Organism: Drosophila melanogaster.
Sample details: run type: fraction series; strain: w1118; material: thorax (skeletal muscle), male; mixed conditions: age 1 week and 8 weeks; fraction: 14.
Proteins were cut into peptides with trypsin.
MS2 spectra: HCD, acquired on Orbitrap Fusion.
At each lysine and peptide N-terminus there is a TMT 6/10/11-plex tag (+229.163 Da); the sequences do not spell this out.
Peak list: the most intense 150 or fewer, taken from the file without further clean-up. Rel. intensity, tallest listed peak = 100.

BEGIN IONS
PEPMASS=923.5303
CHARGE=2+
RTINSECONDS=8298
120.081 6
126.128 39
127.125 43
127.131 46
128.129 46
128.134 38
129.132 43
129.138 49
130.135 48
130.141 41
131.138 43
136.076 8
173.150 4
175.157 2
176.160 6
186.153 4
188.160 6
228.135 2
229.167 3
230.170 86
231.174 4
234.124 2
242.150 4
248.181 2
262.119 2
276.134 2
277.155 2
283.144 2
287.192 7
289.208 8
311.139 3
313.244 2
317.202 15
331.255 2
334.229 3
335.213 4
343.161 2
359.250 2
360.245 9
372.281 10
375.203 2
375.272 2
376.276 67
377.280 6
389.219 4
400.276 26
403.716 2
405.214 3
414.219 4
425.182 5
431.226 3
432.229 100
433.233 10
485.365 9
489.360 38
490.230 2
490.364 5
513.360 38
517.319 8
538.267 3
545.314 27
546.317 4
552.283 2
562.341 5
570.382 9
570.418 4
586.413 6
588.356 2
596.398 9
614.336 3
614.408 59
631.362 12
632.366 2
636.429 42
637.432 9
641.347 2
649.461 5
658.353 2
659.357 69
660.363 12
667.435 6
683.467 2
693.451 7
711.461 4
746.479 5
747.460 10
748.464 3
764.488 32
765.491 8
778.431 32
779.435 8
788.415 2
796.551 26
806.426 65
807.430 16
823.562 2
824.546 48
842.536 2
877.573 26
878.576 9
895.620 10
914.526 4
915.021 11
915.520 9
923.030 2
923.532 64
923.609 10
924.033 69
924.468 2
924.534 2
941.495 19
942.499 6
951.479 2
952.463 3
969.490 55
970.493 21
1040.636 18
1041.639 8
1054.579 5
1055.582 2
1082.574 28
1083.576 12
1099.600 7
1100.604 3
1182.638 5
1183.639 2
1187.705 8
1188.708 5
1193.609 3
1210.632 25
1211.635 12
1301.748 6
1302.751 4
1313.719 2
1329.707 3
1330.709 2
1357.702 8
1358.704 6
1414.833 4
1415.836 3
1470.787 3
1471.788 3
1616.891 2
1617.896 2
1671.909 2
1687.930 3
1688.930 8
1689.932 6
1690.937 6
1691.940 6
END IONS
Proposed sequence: SDLNFYLQFLK (99%)
PTMs: only the fixed ones | Theoretical neutral mass: 1845.0442 Da | Explained intensity: 80% | Backbone bonds with an ion: 10 of 10 | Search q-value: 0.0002 | Protein: V-type proton ATPase subunit H (VhaSFD, Q9V3J1) | Protein's organism: Drosophila melanogaster | Order not shown by the fragments: none
What each peak is: 120.08 [immonium F] | 126.13 [tag reporter] | 127.13 [tag reporter] | 127.13 [tag reporter] | 128.13 [tag reporter] | 128.13 [tag reporter] | 129.13 [tag reporter] | 129.14 [tag reporter] | 130.14 [tag reporter] | 130.14 [tag reporter] | 131.14 [tag reporter] | 136.08 [immonium Y] | 228.14 [internal-LN] | 230.17 [cleaved tag] | 231.17 [cleaved tag iso1] | 234.12 [internal-NF-28] | 242.15 [internal-LQ] | 262.12 [internal-NF] | 276.13 [internal-QF] | 277.16 [internal-YL] | 283.14 [internal-FY-28] | 289.21 [a1] | 311.14 [internal-FY] | 317.20 [b1] | 343.16 [internal-DLN] | 359.25 [y1-17] | 375.20 [internal-LNF] | 376.28 [y1] | 377.28 [y1 iso1] | 389.22 [internal-LQF] | 405.21 [internal-YLQ] | 414.22 [b2-18] | 425.18 [internal-NFY] | 432.23 [b2] | 433.23 [b2 iso1] | 489.36 [y2] | 490.23 [internal-DLNF] | 490.36 [y2 iso1] | 517.32 [a3] | 538.27 [internal-LNFY] | 545.31 [b3] | 546.32 [b3 iso1] | 552.28 [internal-FYLQ] | 631.36 [a4] | 632.37 [a4 iso1] | 636.43 [y3] | 637.43 [y3 iso1] | 641.35 [b4-18] | 659.36 [b4] | 660.36 [b4 iso1] | 746.48 [y4-18] | 747.46 [y4-17] | 748.46 [y4-17 iso1] | 764.49 [y4] | 765.49 [y4 iso1] | 778.43 [a5] | 779.44 [a5 iso1] | 788.42 [b5-18] | 806.43 [b5] | 807.43 [b5 iso1] | 877.57 [y5] | 878.58 [y5 iso1] | 914.53 [p-18^2+] | 915.02 [p-17^2+] | 915.52 [p-17^2+ iso1] | 923.53 [p^2+] | 924.03 [p^2+ iso1] | 924.53 [p^2+ iso2] | 941.50 [a6] | 942.50 [a6 iso1] | 951.48 [b6-18] | 952.46 [b6-17] | 969.49 [b6] | 970.49 [b6 iso1] | 1040.64 [y6] | 1041.64 [y6 iso1] | 1054.58 [a7] | 1055.58 [a7 iso1] | 1082.57 [b7] | 1083.58 [b7 iso1] | 1182.64 [a8] | 1183.64 [a8 iso1] | 1187.71 [y7] | 1188.71 [y7 iso1] | 1193.61 [b8-17] | 1210.63 [b8] | 1211.64 [b8 iso1] | 1301.75 [y8] | 1302.75 [y8 iso1] | 1329.71 [a9] | 1330.71 [a9 iso1] | 1357.70 [b9] | 1358.70 [b9 iso1] | 1414.83 [y9] | 1415.84 [y9 iso1] | 1470.79 [b10] | 1471.79 [b10 iso1]